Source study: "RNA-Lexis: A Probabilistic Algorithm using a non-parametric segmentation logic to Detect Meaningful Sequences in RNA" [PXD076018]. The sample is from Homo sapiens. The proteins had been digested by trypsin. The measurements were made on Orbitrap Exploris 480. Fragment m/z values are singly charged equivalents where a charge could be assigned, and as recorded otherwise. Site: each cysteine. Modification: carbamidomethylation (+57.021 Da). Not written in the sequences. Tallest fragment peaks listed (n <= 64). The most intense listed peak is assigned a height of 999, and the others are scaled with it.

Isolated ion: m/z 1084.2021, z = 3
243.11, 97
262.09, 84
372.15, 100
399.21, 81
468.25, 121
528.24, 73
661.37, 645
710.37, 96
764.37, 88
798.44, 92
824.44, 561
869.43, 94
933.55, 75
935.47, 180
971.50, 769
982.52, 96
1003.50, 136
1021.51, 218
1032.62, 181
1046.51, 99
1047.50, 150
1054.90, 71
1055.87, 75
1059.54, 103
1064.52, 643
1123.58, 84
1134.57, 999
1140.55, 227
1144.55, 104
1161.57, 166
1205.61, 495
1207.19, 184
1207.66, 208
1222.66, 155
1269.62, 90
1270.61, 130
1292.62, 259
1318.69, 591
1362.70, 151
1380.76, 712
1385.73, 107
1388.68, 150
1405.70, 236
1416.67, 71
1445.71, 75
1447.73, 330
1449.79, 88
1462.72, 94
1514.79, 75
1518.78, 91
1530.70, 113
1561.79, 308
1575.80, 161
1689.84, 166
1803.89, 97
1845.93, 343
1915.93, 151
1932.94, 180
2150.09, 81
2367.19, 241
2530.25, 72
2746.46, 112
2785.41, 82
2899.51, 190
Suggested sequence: EGIHAQQK[Carbamyl]EPMIGVNQELAYFYPELFR
P(correct): 90%
Formula: C148H220N38O43S
Precursor mass error: -2.2 ppm
Cleavages seen: 16 of 26
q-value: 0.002
Fragment ions:
243.11	internal NQ
372.15	internal NQE
399.21	internal PMIG
661.37	y5
764.37	b7
824.44	y6
935.47	b8
971.50	y7
1046.51	b9-H2O
1047.50	b9-NH3
1064.52	b9
1134.57	y8
1144.55	b10-NH3
1161.57	b10
1205.61	y9
1292.62	b11
1318.69	y10
1388.68	b12-NH3
1405.70	b12
1445.71	b13-NH3
1447.73	y11
1462.72	b13
1561.79	b14
1575.80	y12
1689.84	y13
1803.89	b16
1845.93	y15
1915.93	b17-NH3
1932.94	b17